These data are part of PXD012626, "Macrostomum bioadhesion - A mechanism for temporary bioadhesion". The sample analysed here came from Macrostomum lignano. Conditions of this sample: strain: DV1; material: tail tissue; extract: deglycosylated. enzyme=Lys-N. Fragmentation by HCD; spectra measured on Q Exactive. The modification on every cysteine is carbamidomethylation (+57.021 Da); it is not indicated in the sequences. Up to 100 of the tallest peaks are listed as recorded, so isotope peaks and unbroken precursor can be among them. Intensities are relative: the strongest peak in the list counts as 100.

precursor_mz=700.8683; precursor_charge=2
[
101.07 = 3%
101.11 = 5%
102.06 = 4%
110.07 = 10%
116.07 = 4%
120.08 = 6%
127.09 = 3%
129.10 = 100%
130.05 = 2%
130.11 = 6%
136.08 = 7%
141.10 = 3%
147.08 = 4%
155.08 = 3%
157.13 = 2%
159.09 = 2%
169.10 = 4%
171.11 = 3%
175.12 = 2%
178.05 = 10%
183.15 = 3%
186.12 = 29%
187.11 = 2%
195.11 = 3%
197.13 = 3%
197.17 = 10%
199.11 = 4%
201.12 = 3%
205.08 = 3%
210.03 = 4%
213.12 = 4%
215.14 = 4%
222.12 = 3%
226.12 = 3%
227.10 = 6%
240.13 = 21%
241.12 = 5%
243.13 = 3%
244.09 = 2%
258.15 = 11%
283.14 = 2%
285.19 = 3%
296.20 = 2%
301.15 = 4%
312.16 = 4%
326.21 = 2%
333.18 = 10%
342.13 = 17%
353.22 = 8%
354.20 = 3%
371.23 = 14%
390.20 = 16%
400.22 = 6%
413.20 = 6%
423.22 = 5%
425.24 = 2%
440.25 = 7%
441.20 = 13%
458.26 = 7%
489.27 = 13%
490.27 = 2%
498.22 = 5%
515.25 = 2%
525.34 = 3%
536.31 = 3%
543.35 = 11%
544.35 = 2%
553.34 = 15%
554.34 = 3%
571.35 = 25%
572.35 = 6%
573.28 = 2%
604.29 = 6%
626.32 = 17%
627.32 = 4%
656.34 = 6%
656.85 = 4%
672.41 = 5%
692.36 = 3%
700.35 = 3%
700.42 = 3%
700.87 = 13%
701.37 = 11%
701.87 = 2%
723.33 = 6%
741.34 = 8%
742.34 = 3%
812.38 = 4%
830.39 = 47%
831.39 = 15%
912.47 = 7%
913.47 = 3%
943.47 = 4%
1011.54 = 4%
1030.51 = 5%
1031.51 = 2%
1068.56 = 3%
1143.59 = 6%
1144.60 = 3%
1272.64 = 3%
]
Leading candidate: KELSIPEDVGKDA
P(correct): 99%
Modifications: none
Elemental formula: C60H101N15O23
Calculated monoisotopic mass: 1399.7195 Da
Explained intensity: 56%
Bonds covered: 11 of 12
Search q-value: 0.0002
Observed mass: 1399.722 Da
Matched peaks: 101.11 a(1); 102.06 Imm-E; 205.08 y(2); 240.13 b(2)-H2O; 241.12 b(2)-NH3; 258.15 b(2); 285.19 internal-VGK; 301.15 internal-GKD; 333.18 y(3); 342.13 internal-PED; 353.22 b(3)-H2O; 354.20 b(3)-NH3; 371.23 b(3); 390.20 y(4); 400.22 internal-DVGK; 440.25 b(4)-H2O; 441.20 internal-PEDV; 458.26 b(4); 489.27 y(5); 490.27 y(5) iso1; 498.22 internal-PEDVG; 543.35 a(5); 544.35 a(5) iso1; 553.34 b(5)-H2O; 554.34 b(5)-H2O iso1; 571.35 b(5); 572.35 b(5) iso1; 604.29 y(6); 626.32 internal-PEDVGK; 627.32 internal-PEDVGK iso1; 656.34 b(12)^2+; 656.85 b(12)^2+ iso1; 692.36 p-NH3^2+; 700.87 p^2+; 701.37 p^2+ iso1; 701.87 p^2+ iso2; 812.38 y(8)-H2O; 830.39 y(8); 831.39 y(8) iso1; 912.47 b(8); 913.47 b(8) iso1; 943.47 y(9); 1011.54 b(9); 1030.51 y(10); 1031.51 y(10) iso1; 1068.56 b(10); 1143.59 y(11); 1144.60 y(11) iso1; 1272.64 y(12)